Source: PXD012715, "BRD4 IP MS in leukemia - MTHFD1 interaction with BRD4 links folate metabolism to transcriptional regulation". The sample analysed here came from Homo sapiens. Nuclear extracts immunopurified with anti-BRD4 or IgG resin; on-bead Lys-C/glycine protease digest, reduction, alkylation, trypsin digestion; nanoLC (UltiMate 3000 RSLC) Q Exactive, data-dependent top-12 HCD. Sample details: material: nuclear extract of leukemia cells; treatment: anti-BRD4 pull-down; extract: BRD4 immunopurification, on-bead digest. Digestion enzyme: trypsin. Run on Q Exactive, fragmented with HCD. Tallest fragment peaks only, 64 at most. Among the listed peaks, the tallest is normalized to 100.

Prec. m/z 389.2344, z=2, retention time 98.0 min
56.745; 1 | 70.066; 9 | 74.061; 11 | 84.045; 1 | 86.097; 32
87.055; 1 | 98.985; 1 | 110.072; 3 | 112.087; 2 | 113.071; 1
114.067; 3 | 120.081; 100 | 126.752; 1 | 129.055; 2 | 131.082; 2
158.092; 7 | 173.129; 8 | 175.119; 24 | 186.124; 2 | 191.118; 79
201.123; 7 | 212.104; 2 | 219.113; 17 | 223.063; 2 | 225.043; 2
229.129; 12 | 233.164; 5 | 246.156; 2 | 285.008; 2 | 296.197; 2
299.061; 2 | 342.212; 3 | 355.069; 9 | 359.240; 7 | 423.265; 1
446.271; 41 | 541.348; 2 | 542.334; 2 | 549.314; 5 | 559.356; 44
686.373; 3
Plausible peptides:
1) AFLSLAR: 0.95
PTMs: none
Molecular formula: C36H60N10O9
Calculated mass: 776.4545 Da
Precursor mass error: -0.3 ppm
Share of listed intensity explained: 84%
Cleavages seen: 5 of 6
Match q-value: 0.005
Taxon: Homo sapiens
Peak labels: 120.081 immonium F, 191.118 a2+, 559.356 y5+, 446.271 y4+, 86.097 immonium L/I, 175.119 y1+, 219.113 b2+, 229.129 y2-NH3+, 173.129 int(LS-CO), 201.123 int(LS), 158.092 y1-NH3+, 359.240 y3+, 342.212 y3-NH3+, 541.348 y5-H2O+, 112.087 immonium R-NH3, 246.156 y2+, 542.334 y5-NH3+